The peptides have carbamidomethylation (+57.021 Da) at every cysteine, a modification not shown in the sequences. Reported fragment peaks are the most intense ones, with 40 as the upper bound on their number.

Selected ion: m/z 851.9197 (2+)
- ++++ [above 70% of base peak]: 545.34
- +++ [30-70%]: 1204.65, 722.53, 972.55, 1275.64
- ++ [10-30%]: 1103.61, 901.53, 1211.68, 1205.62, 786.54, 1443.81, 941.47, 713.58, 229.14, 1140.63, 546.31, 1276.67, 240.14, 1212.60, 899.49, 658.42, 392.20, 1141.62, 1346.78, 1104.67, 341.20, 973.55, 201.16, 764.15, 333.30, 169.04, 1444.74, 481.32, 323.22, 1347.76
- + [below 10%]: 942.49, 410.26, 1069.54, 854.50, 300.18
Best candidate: TGTPAATMADQIPDSVK (99%)
Elemental formula: C71H119N19O27S
Monoisotopic mass: 1701.8244 Da
Precursor mass error: +0.3 ppm
Intensity explained: 74%
Cleavages seen: 11 of 16
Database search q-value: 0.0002
Ions assigned: 229.14 = y2-NH3, 333.30 = y3, 410.26 = b5-H2O, 481.32 = b6-H2O, 545.34 = y5, 546.31 = y5 isotope, 658.42 = y6, 722.53 = y14²⁺, 764.15 = y15-H2O²⁺, 786.54 = y7, 899.49 = b10-H2O, 901.53 = y8, 972.55 = y9, 973.55 = y9 isotope, 1103.61 = y10, 1104.67 = y10 isotope, 1140.63 = b12-H2O, 1204.65 = y11, 1205.62 = y11 isotope, 1275.64 = y12, 1276.67 = y12 isotope, 1346.78 = y13, 1347.76 = y13 isotope, 1443.81 = y14, 1444.74 = y14 isotope

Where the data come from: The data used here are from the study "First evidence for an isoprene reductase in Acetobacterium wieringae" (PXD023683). Conditions of this sample: organism: enrichment culture (Acetobacterium wieringae and Comamonas sp.); material: cells; medium: H2/bicarbonate minimal medium; treatment: isoprene; time: 10 days. The peptides result from digestion with trypsin. The instrument in this experiment was Orbitrap Fusion Lumos; ions were fragmented by HCD. The fragment scans are low resolution (about ±0.5 m/z).